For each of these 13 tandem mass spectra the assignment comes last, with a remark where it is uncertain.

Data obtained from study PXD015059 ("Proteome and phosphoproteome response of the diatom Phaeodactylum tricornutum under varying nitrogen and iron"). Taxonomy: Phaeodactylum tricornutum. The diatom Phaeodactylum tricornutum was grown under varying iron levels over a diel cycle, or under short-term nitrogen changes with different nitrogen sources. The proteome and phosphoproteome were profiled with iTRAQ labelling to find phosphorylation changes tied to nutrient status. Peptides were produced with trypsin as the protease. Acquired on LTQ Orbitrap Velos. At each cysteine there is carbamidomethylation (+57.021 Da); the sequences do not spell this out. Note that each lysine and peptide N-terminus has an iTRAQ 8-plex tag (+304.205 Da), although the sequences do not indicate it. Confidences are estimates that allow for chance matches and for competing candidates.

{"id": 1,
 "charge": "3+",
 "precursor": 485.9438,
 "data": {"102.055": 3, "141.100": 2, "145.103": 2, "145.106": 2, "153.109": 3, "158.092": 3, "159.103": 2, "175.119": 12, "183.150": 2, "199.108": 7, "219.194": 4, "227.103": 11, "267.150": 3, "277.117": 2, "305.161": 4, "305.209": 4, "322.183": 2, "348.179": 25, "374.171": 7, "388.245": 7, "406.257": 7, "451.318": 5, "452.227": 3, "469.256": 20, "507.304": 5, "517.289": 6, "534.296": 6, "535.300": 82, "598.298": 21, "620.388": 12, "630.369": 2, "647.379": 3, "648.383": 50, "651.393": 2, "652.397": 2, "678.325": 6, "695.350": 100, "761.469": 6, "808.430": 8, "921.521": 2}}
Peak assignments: y1 +R = 175.119, y2 +F = 322.183, y3 +F = 469.256, y4 +E = 598.298, y5 +P = 695.350, y5^2+ = 348.179, y6 +L = 808.430, y7 +I = 921.521, b1 +T = 406.257, b2 +E = 535.300, b3 +I = 648.383, b4 +L = 761.469, y1-NH3 = 158.092, y2-NH3 = 305.161, y3-NH3 = 452.227, y5-NH3 = 678.325, b2-H2O = 517.289, b3-H2O = 630.369, a2 = 507.304, a3 = 620.388, internal-PE-CO = 199.108, internal-PE = 227.103, internal-EF = 277.117, internal-PEF = 374.171, imm(E) = 102.055
Putative peptide: TEILPEFFR
Confidence: 0.99
Modified residues: only the fixed ones; Theoretical neutral mass: 1454.8076 Da; Bonds covered: 8 of 8; Organism: Phaeodactylum tricornutum; Measured neutral mass: 1454.810 Da

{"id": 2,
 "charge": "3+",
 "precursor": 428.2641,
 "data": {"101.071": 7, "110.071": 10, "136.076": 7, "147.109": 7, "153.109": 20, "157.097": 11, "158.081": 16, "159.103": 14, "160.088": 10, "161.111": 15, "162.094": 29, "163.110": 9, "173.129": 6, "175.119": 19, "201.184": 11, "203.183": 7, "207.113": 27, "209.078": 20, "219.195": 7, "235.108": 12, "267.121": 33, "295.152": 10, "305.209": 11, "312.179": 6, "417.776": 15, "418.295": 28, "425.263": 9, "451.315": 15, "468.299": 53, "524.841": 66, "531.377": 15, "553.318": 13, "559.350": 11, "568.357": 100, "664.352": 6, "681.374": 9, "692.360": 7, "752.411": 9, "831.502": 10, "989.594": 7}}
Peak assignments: y1 +R = 175.119, y2 +H = 312.179, y3 +L = 425.263, y4 +Q = 553.318, y5 +Q = 681.374, y6 +A = 752.411, b1 +L = 418.295, b2 +L = 531.377, y2-NH3 = 295.152, y5-NH3 = 664.352, imm(Q) = 101.071, imm(H) = 110.071, intact tag = 305.209
Putative peptide: LLAQQLHR
Confidence: 0.90
Modified residues: only the fixed ones; Theoretical neutral mass: 1281.7824 Da; Bonds covered: 7 of 7; Organism: Phaeodactylum tricornutum; Measured neutral mass: 1281.770 Da

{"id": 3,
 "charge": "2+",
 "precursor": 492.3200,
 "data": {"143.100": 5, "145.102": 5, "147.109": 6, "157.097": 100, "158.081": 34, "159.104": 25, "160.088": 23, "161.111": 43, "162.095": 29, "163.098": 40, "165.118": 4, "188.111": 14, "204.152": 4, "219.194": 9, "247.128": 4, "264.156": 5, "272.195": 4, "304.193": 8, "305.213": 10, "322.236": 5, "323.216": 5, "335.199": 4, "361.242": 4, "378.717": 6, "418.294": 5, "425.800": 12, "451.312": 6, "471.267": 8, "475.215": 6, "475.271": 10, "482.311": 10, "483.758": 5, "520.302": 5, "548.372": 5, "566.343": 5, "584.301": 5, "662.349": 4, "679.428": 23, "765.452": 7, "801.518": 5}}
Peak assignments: none made
Putative peptide: no confident match
Measured neutral mass: 982.625 Da

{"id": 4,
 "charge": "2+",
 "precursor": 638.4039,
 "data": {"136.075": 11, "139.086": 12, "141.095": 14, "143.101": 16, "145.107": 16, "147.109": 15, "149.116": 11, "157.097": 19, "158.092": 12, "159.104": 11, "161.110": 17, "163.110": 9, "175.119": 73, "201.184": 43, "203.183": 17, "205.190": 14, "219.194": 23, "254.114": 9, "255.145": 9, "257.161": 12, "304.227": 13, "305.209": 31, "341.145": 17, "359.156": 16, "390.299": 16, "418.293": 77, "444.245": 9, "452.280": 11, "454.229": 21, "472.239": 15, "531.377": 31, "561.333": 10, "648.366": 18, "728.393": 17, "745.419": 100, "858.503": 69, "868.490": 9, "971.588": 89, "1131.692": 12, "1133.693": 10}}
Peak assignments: y1 +R = 175.119, y5 = 561.333, y6 +S = 648.366, y7 +P = 745.419, y8 +L = 858.503, b1 +I = 418.293, b2 +L = 531.377, y1-NH3 = 158.092, y2-NH3 = 257.161, y7-NH3 = 728.393, a1 = 390.299, internal-PSSS = 359.156, internal-PSSSI = 472.239
Putative peptide: ILPSSSIVR
Confidence: 0.85
Modified residues: only the fixed ones; Theoretical neutral mass: 1274.7865 Da; Bonds covered: 5 of 8; Organism: Phaeodactylum tricornutum; Measured neutral mass: 1274.793 Da

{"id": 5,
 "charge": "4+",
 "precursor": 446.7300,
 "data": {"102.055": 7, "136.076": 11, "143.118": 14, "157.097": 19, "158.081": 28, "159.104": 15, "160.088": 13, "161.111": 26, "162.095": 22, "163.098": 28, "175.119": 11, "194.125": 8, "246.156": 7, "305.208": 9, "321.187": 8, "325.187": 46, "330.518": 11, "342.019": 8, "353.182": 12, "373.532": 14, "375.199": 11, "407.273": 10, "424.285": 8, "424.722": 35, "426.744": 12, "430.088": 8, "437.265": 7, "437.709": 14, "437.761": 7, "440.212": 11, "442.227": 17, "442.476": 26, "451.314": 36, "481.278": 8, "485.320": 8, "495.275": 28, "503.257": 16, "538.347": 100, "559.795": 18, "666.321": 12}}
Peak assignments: y1 +R = 175.119, y2 +A = 246.156, y3 +E = 375.199, y4 +Q = 503.257, y5 +Y = 666.321, b4^2+ = 426.744, b5^2+ +H = 495.275, b5^3+ = 330.518, b6^2+ +E = 559.795, b6^3+ = 373.532, p-H2O^4+ = 442.227, p-NH3^4+ = 442.476, imm(E) = 102.055, imm(Y) = 136.076
Putative peptide: VRYEHEYQEAR
Confidence: 0.95
Modified residues: only the fixed ones; Theoretical neutral mass: 1782.8956 Da; Bonds covered: 7 of 10; Organism: Phaeodactylum tricornutum; Measured neutral mass: 1782.891 Da

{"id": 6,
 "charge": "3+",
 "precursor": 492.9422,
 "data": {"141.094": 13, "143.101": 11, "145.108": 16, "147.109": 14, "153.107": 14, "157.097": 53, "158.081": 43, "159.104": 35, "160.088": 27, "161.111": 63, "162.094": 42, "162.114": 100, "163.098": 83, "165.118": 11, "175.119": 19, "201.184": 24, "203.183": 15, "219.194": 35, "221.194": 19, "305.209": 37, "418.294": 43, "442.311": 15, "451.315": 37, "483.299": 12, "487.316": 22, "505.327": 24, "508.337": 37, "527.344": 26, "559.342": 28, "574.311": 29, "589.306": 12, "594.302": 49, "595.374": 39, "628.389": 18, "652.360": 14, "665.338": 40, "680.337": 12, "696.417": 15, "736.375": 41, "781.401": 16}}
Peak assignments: y1 +K = 451.315, y2 +G = 508.337, y3 +S = 595.374, y4 +T = 696.417, b1 +L = 418.294, b2 +S = 505.327, b3 +M[+15.9949] = 652.360, b4 +E = 781.401, b2-H2O = 487.316, intact tag = 305.209
Putative peptide: LSM[+15.9949]ETSGK
Confidence: 0.98
Modified residues: oxidation on M3; Theoretical neutral mass: 1475.8115 Da; Bonds covered: 7 of 7; Organism: Phaeodactylum tricornutum; Measured neutral mass: 1475.805 Da

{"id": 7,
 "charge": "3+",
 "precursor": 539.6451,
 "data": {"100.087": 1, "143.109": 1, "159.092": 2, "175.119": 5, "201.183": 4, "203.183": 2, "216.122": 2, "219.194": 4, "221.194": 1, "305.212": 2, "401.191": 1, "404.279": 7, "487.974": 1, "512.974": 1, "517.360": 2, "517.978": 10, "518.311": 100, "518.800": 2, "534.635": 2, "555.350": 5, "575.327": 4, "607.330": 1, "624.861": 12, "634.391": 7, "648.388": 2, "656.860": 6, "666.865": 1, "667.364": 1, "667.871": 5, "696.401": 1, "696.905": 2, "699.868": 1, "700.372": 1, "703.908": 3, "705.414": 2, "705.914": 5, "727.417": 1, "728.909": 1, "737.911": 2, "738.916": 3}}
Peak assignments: y1 +R = 175.119, y6^2+ = 607.330, b1 +V = 404.279, b2 +I = 517.360, b4^2+ +CK = 555.350, b5^2+ +W = 648.388, y6-CH4SO^2+ = 575.327, p-CH4SO^3+ = 518.311, imm(W) = 159.092, intact tag = 305.212
Putative peptide: VICKWM[+15.9949]R
Confidence: 0.75
Measured neutral mass: 1615.913 Da

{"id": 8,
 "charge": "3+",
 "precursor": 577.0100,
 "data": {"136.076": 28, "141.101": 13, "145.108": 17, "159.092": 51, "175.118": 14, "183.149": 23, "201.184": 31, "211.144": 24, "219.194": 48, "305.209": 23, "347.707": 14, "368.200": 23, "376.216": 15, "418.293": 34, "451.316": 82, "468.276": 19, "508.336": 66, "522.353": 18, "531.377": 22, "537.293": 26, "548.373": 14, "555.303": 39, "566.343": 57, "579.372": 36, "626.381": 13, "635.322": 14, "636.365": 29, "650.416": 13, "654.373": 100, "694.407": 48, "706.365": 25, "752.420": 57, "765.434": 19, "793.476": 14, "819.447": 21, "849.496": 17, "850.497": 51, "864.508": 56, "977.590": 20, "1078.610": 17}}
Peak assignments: y1 +K = 451.316, y2 +D = 566.343, y3 +W = 752.420, b1 +Y = 468.276, b2 +S = 555.303, b3 +V = 654.373, b5 +PI = 864.508, b6 +L = 977.590, y3-NH3^2+ = 368.200, b2-H2O = 537.293, b3-H2O = 636.365, a3 = 626.381, internal-PI-CO = 183.149, internal-PI = 211.144, imm(Y) = 136.076, imm(W) = 159.092, intact tag = 305.209
Putative peptide: YSVPILWDK
Confidence: 0.98
Modified residues: only the fixed ones; Theoretical neutral mass: 1728.0072 Da; Bonds covered: 7 of 8; Organism: Phaeodactylum tricornutum; Measured neutral mass: 1728.008 Da

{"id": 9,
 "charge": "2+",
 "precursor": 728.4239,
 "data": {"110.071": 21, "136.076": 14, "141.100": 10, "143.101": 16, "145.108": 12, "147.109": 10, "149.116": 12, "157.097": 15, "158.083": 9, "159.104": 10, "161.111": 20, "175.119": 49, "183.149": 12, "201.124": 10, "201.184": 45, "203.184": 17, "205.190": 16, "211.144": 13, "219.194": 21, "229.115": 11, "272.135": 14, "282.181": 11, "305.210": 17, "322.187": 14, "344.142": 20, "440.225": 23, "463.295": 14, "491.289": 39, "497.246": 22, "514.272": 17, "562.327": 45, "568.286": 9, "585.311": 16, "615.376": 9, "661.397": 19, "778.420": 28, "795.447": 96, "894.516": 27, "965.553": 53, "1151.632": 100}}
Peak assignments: y1 +R = 175.119, y5 = 514.272, y6 +A = 585.311, y8 +PL = 795.447, y9 +V = 894.516, y10 +A = 965.553, b1 +W = 491.289, b2 +A = 562.327, b3 +V = 661.397, y2-NH3 = 272.135, y4-NH3 = 440.225, y5-NH3 = 497.246, y6-NH3 = 568.286, y8-NH3 = 778.420, a1 = 463.295, internal-PL-CO = 183.149, internal-PL = 211.144, internal-PLA = 282.181, intact tag = 305.210
Putative peptide: WAVPLAGPANR
Confidence: 0.95
Modified residues: only the fixed ones; Theoretical neutral mass: 1454.8301 Da; Bonds covered: 6 of 10; Organism: Phaeodactylum tricornutum; Measured neutral mass: 1454.833 Da

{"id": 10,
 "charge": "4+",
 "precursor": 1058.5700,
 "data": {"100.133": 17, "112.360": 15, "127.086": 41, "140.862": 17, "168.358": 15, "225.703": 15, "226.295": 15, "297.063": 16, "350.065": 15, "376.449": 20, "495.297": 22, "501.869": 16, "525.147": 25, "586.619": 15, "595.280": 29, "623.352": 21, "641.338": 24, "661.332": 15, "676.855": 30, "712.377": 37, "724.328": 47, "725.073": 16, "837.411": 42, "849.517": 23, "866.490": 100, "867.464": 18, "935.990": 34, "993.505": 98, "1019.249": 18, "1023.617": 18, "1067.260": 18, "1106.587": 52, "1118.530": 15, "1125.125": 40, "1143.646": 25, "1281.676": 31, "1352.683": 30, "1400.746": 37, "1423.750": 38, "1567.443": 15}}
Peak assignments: none made
Putative peptide: not identified
Measured neutral mass: 4230.251 Da

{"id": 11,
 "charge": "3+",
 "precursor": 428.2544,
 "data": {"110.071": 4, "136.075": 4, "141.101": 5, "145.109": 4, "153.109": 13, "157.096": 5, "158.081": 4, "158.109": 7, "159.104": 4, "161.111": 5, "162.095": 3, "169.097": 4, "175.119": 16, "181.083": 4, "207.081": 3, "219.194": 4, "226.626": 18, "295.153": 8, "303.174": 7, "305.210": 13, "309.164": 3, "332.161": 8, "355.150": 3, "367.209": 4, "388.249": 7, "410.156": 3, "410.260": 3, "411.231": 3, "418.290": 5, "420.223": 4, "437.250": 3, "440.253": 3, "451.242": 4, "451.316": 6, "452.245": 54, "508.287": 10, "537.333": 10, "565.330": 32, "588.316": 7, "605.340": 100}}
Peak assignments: y1 +R = 175.119, y3 +YV = 437.250, y4 +A = 508.287, y5 +P = 605.340, y5^2+ = 303.174, b1 +M[+15.9949] = 452.245, b2 +L = 565.330, y3-NH3 = 420.223, y5-NH3 = 588.316, a2 = 537.333, internal-PA-CO = 141.101, internal-PA = 169.097, internal-PAY = 332.161, imm(Y) = 136.075, intact tag = 305.210
Putative peptide: M[+15.9949]LLPAYVR
Confidence: 0.95
Modified residues: oxidation on M1; Theoretical neutral mass: 1281.7422 Da; Bonds covered: 6 of 7; Organism: Phaeodactylum tricornutum; Measured neutral mass: 1281.741 Da

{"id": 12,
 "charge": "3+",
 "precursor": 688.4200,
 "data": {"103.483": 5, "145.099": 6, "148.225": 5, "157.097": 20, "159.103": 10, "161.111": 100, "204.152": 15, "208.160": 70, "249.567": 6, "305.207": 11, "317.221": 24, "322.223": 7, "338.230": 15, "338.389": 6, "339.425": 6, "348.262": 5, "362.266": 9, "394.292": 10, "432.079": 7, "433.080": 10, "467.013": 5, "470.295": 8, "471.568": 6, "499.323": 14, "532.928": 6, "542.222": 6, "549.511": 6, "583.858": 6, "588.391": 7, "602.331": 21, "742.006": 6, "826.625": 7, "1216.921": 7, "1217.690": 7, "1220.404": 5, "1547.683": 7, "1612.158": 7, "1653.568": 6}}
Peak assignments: none made
Putative peptide: no reliable match
Measured neutral mass: 2062.238 Da

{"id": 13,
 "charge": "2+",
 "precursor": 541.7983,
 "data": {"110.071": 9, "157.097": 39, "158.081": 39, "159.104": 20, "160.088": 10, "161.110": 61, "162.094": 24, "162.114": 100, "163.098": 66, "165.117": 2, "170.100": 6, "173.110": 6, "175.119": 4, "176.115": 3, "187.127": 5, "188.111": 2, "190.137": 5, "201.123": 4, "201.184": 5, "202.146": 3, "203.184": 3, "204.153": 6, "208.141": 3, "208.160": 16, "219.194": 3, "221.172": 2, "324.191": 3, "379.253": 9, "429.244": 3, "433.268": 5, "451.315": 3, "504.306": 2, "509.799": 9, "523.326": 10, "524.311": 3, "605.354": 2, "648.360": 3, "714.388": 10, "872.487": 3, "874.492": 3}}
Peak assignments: y1 +R = 175.119, b2 +GA = 433.268, b4 +TN = 648.360, p-CH4SO^2+ = 509.799
Putative peptide: GATNLM[+15.9949]R
Confidence: 0.40
Measured neutral mass: 1081.582 Da